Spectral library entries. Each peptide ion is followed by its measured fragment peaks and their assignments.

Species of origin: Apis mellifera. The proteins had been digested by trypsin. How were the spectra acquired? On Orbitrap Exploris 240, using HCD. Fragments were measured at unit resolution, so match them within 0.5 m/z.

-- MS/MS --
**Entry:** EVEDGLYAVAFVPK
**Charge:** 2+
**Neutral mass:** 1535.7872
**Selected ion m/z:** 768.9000
mz  abundance  Annotation
129.24  27  y1-H2O
130.15  29  y1-NH3
136.18  42  immonium Y
147.16  26  y1
159.18  66
171.17  19
173.20  22
175.17  15
183.19  55
185.22  13
187.20  15
197.17  15
199.26  16
201.19  100  a2
209.23  13
211.16  28  b2-H2O
212.16  13
213.17  17
215.26  29
216.18  12
217.19  21
226.19  24  y2-H2O
227.19  29  y2-NH3
229.18  25  b2
233.23  18
242.25  18
243.19  30
244.27  100  y2
245.25  26
249.15  21
261.21  29
262.20  16
277.18  17
284.19  15
288.29  14
298.24  19
299.15  17
302.13  24
316.16  21
318.24  14
334.23  12
343.25  22  y3
344.19  15
351.22  15
369.19  13
372.27  12
374.18  12
389.31  18
390.22  17
397.20  13
405.20  13
453.29  12
490.34  13  y4
503.38  20
504.35  19
512.29  23  b5-H2O
520.21  12
552.34  24
561.37  14  y5
731.56  14  y7
763.44  20
764.39  19
865.53  14
894.56  19  y8
ID confidence: 99%

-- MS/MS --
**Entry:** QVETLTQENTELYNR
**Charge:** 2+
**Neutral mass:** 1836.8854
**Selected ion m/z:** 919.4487
mz  abundance  Annotation
138.06  18
147.14  21
175.20  31  y1
182.25  41
183.20  64
185.18  17
186.12  13
187.19  20
195.10  15
200.16  100  a2
201.20  14
210.23  23  b2-H2O
211.17  34  b2-NH3
213.12  29
216.08  19
217.10  15
228.21  39  b2
229.24  14
230.21  19
231.18  16
262.10  13
289.17  21  y2
312.21  16
326.26  19
330.25  17
339.21  28  b3-H2O
340.13  19
345.34  17
346.16  13
357.24  30  b3
359.27  14
404.16  21
410.17  21
422.17  16
423.25  53
424.20  14
426.36  18
428.23  15
432.03  14
440.26  30  b4-H2O
441.25  38  b4-NH3
452.33  37  y3
458.22  17  b4
524.16  16
565.35  51  y4
611.30  16
637.39  14
639.31  13
694.35  20  y5
795.50  15  y6
901.54  18  a8
902.16  15
909.54  25  y7
910.47  20
1038.58  36  y8
1149.56  20  y9-NH3
1166.62  45  y9
1267.68  82  y10
1268.73  52  y10 isotope
1380.84  23  y11
1481.89  36  y12
1482.82  24  y12 isotope
1610.94  25  y13
1611.91  20  y13 isotope
ID confidence: 99%

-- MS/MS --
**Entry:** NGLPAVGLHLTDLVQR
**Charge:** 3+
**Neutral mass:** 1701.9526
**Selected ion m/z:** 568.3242
mz  abundance  Annotation
136.15  33
141.19  26
143.20  12
144.21  29  a2
147.15  15
159.21  16
169.24  68
171.20  13
172.14  100  b2
173.11  18
175.19  31  y1
183.22  17
185.19  18
186.21  12
187.23  15
199.28  22
201.22  21
211.26  14
213.20  13
223.21  16
226.14  37
227.16  24
228.21  14
229.24  15
240.19  17
251.18  23
267.20  20  b3-H2O
268.23  58  b3-NH3
269.21  14
279.22  12
283.25  12
285.22  83  b3
286.21  22
297.25  12
325.31  37
326.25  12
339.23  14
407.28  14
410.35  30
411.29  12
438.29  18
455.24  14
491.37  22  y8++
515.41  42  y4
516.33  12  y4 isotope
547.29  12
550.31  19
551.33  12
575.32  20
576.33  18
626.37  14
630.45  15  y5
631.42  15
709.95  33  y13++
710.46  23
711.04  12
731.49  52  y6
732.47  25  y6 isotope
844.58  53  y7
845.52  25  y7 isotope
981.65  56  y8
982.65  35  y8 isotope
1151.78  30  y10
1152.71  17  y10 isotope
ID confidence: 99%